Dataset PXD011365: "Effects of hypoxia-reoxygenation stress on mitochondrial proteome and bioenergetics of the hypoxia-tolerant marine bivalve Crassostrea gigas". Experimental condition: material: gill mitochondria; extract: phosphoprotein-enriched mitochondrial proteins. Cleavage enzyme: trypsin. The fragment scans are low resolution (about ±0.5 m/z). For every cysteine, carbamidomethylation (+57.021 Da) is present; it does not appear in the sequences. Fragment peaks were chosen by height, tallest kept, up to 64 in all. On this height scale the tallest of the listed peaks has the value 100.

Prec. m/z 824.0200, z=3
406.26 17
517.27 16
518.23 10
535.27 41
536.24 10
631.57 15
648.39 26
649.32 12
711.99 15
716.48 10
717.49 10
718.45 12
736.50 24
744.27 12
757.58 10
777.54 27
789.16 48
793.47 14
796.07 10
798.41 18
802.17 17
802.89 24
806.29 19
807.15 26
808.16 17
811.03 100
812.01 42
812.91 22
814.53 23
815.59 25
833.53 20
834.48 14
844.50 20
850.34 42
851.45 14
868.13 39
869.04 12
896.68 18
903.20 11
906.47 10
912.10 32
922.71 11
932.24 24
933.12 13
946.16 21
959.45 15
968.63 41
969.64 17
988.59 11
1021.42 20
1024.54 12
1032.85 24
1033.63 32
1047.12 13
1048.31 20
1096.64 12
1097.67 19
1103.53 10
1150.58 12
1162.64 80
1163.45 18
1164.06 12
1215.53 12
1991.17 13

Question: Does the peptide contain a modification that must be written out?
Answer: No reportable modification.

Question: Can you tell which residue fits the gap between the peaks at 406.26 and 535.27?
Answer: Between the peaks lies a gap of 129.01, matching glutamate (E), for which the residue mass is 129.04.

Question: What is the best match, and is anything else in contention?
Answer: TYLTQENPDEEEDEEIEQMK
Estimated probability: 0.99

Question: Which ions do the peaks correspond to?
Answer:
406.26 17 y3
517.27 16 y4-H2O
518.23 10 ?
535.27 41 y4
536.24 10 y4 isotope
631.57 15 ?
648.39 26 y5
649.32 12 y5 isotope
711.99 15 ?
716.48 10 b12-H2O++
717.49 10 ?
718.45 12 b6-H2O
736.50 24 b6
744.27 12 ?
757.58 10 ?
777.54 27 y6
789.16 48 ?
793.47 14 ?
796.07 10 ?
798.41 18 ?
802.17 17 ?
802.89 24 ?
806.29 19 ?
807.15 26 ?
808.16 17 ?
811.03 100 y13++
812.01 42 ?
812.91 22 ?
814.53 23 ?
815.59 25 ?
833.53 20 ?
834.48 14 ?
844.50 20 ?
850.34 42 b7
851.45 14 b7 isotope
868.13 39 y14++
869.04 12 ?
896.68 18 ?
903.20 11 ?
906.47 10 y7
912.10 32 b15++
922.71 11 ?
932.24 24 y15++
933.12 13 ?
946.16 21 ?
959.45 15 b16-H2O++
968.63 41 b16++
969.64 17 ?
988.59 11 ?
1021.42 20 y8
1024.54 12 ?
1032.85 24 b17++
1033.63 32 ?
1047.12 13 y17++
1048.31 20 ?
1096.64 12 ?
1097.67 19 ?
1103.53 10 y18++
1150.58 12 y9
1162.64 80 b19++
1163.45 18 ?
1164.06 12 ?
1215.53 12 ?
1991.17 13 ?

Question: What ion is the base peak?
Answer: m/z 811.03 = y13++; the last 13 residues (PDEEEDEEIEQMK), charge 2+.

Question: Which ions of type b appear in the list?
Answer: b6, b7, b15, b16, b17 and b19.

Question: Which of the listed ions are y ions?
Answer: y3, y4, y5, y6, y7, y8, y9, y13, y14, y15, y17 and y18.